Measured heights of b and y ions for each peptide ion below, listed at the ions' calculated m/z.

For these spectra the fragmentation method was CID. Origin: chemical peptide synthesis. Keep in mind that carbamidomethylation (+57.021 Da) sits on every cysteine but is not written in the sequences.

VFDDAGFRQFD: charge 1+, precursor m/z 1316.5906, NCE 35
548.235(20) <b5>
712.341(10) <y5>
752.325(10) <b7>
769.363(30) <y6>
840.400(999) <y7>
908.426(110) <b8>
955.427(639) <y8>
1036.485(50) <b9>
1070.454(70) <y9>
1183.553(400) <b10>
1217.522(10) <y10>

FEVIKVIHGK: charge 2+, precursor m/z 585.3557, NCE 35
204.134(174) <y2>
277.118(941) <b2>
341.193(333) <y3>
376.187(695) <b3>
397.766(246) <y7^2>
447.300(999) <y8^2>
454.277(319) <y4>
483.792(43) <b8^2>
489.271(188) <b4>
511.821(507) <y9^2>
512.303(174) <b9^2>
553.346(622) <y5>
617.366(29) <b5>
681.441(898) <y6>
716.434(261) <b6>
794.525(724) <y7>
829.518(261) <b7>
893.593(478) <y8>
966.577(405) <b8>
1022.636(58) <y9>
1023.599(348) <b9>

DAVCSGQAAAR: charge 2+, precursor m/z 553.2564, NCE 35
175.119(50) <y1>
187.071(110) <b2>
246.156(180) <y2>
258.648(50) <y5^2>
286.140(240) <b3>
287.159(30) <y6^2>
317.193(120) <y3>
330.675(20) <y7^2>
388.230(160) <y4>
410.690(330) <y8^2>
446.170(170) <b4>
460.224(739) <y9^2>
495.743(60) <y10^2>
516.289(70) <y5>
533.202(100) <b5>
573.310(270) <y6>
590.224(40) <b6>
660.342(490) <y7>
718.282(90) <b7>
789.320(100) <b8>
820.373(999) <y8>
860.357(180) <b9>
919.441(30) <y9>
931.394(90) <b10>

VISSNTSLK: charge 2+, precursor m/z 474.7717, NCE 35
213.160(250) <b2>
300.192(20) <b3>
368.695(20) <y7^2>
425.237(20) <y8^2>
448.277(20) <y4>
562.320(30) <y5>
649.352(40) <y6>
736.384(999) <y7>
802.430(10) <b8>
849.468(20) <y8>

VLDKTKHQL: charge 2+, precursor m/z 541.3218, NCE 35
213.160(351) <b2>
260.160(54) <y2>
328.187(135) <b3>
377.732(162) <y6^2>
397.219(810) <y3>
435.246(621) <y7^2>
456.282(216) <b4>
475.775(999) <b8^2>
491.788(675) <y8^2>
525.314(432) <y4>
557.329(135) <b5>
626.362(540) <y5>
685.424(594) <b6>
754.457(351) <y6>
822.483(108) <b7>
869.484(540) <y7>
950.542(81) <b8>
982.568(54) <y8>

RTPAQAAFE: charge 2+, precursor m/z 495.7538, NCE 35
148.060(80) <y1>
213.627(10) <b4^2>
258.156(50) <b2>
295.129(609) <y2>
313.174(30) <b6^2>
348.693(170) <b7^2>
366.166(80) <y3>
422.227(999) <b8^2>
426.246(40) <b4>
437.203(110) <y4>
554.305(110) <b5>
565.262(40) <y5>
625.342(130) <b6>
636.299(10) <y6>
696.379(799) <b7>
733.352(60) <y7>
843.447(450) <b8>

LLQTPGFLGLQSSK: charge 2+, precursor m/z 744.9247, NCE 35
227.175(20) <b2>
234.145(10) <y2>
321.177(40) <y3>
355.234(80) <b3>
449.235(50) <y4>
456.282(200) <b4>
517.287(80) <y10^2>
562.320(20) <y5>
567.811(20) <y11^2>
619.341(130) <y6>
631.841(270) <y12^2>
688.383(40) <y13^2>
732.425(70) <y7>
757.424(20) <b7>
870.508(60) <b8>
879.493(20) <y8>
927.530(10) <b9>
936.515(60) <y9>
1033.568(999) <y10>
1040.614(40) <b10>
1134.615(350) <y11>
1168.672(60) <b11>
1255.704(10) <b12>
1262.674(50) <y12>
1342.737(10) <b13>

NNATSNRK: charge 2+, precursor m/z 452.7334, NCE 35
147.113(59) <y1>
229.093(500) <b2>
300.130(470) <b3>
303.214(59) <y2>
338.690(118) <y6^2>
379.681(29) <b7^2>
395.712(441) <y7^2>
401.178(735) <b4>
417.257(88) <y3>
504.289(353) <y4>
605.337(999) <y5>
676.374(793) <y6>
758.354(147) <b7>

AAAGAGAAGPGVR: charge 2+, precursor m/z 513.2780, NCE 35
175.119(40) <y1>
214.119(30) <b3>
271.140(100) <b4>
274.187(10) <y2>
314.182(90) <y7^2>
342.177(270) <b5>
342.693(30) <y8^2>
399.199(140) <b6>
406.722(100) <y10^2>
428.262(280) <y4>
442.241(450) <y11^2>
470.236(250) <b7>
477.759(40) <y12^2>
485.283(999) <y5>
541.273(500) <b8>
556.320(559) <y6>
598.294(170) <b9>
627.357(180) <y7>
684.379(729) <y8>
752.369(10) <b11>
755.416(100) <y9>
812.437(140) <y10>
851.437(90) <b12>
883.474(40) <y11>